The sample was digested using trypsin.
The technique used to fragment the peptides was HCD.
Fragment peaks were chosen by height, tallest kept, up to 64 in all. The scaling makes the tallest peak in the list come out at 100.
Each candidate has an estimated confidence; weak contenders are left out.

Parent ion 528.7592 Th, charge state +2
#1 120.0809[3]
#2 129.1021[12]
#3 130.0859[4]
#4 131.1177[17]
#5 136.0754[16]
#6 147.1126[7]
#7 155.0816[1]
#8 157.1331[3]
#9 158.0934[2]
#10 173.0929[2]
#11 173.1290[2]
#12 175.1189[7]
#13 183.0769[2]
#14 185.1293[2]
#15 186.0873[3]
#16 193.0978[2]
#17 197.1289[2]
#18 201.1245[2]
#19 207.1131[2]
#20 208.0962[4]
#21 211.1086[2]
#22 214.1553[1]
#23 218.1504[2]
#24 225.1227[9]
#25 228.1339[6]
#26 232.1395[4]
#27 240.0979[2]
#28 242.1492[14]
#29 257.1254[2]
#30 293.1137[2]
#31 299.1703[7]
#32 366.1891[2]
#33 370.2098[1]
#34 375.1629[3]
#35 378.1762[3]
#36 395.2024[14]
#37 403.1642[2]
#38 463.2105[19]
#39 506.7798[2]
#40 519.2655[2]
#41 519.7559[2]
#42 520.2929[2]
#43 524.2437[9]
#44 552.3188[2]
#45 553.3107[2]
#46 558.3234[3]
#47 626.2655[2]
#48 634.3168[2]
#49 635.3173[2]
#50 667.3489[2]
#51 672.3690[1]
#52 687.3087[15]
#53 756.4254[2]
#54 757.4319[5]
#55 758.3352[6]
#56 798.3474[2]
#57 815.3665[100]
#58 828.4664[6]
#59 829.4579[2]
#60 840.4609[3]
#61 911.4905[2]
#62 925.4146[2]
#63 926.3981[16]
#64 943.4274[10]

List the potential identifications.
IQGAYEYGR
Chance of being right: 0.99

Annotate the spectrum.
- y7, 815.37
- y8-H2O^2, 463.21
- imm(Y), 136.08
- y8-NH3, 926.40
- y5, 687.31
- y3, 395.20
- b2, 242.15
- y8, 943.43
- b2-NH3, 225.12
- y4, 524.24
- y1, 175.12
- b3, 299.17
- y2, 232.14
- y3-NH3, 378.18
- internal QG, 186.09
- internal YE, 293.11
- internal QGA, 257.13
- y1-NH3, 158.09
- y7-NH3, 798.35
- prec-H2O^2, 519.76
- y8-H2O, 925.41
- a2, 214.16
- b4, 370.21

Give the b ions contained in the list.
b2, b3 and b4.

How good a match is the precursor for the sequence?
Error +0.2 ppm vs. calculated m/z 528.7591.